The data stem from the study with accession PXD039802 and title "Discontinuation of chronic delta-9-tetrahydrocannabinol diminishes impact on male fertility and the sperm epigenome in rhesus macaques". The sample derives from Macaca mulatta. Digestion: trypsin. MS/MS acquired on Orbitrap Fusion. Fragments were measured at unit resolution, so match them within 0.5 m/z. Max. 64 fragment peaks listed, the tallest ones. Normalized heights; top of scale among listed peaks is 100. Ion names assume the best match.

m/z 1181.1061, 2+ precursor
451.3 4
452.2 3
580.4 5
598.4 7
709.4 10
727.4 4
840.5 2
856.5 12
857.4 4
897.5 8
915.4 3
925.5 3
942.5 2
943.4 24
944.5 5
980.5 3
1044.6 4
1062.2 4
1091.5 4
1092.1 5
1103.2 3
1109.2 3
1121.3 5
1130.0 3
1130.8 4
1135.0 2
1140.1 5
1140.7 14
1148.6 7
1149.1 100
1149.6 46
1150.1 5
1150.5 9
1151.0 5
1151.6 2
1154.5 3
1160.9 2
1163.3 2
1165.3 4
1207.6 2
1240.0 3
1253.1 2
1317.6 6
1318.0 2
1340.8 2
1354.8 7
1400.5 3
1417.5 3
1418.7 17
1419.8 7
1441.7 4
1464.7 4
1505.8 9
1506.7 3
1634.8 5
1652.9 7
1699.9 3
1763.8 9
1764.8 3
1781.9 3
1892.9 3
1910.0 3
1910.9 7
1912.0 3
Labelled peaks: [(451.3, "y(1)"), (452.2, "b(1)"), (598.4, "y(2)"), (709.4, "b(3)"), (727.4, "y(3)"), (840.5, "y(4)"), (856.5, "b(4)"), (857.4, "b(4) isotope"), (897.5, "y(5)"), (915.4, "a(5)"), (925.5, "b(5)-H2O"), (943.4, "b(5)"), (944.5, "b(5) isotope"), (1044.6, "y(6)"), (1154.5, "b(7)"), (1207.6, "y(7)"), (1317.6, "b(8)"), (1418.7, "y(9)"), (1419.8, "y(9) isotope"), (1464.7, "b(9)"), (1505.8, "y(10)"), (1506.7, "y(10) isotope"), (1652.9, "y(11)"), (1763.8, "b(12)"), (1781.9, "y(12)"), (1910.0, "y(13)"), (1910.9, "b(13)"), (1912.0, "b(13) isotope")]
Top hit: [TMTpro]-FQEFSPNYM[Oxidation]GLEFK[TMTpro]
Estimated confidence: very strong, 99%
Next best: none
Mods: a TMTpro tag on the N-terminus, oxidation on M9 and a TMTpro tag on K14
Formula: C98[13C]14H163N19[15N]4O30S
Precursor error: -1.3 ppm
Intensity explained: 38%
Bonds covered: 12 of 13
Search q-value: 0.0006
Observed mass: 2360.198 Da
Residues the ladder does not order: P6-N7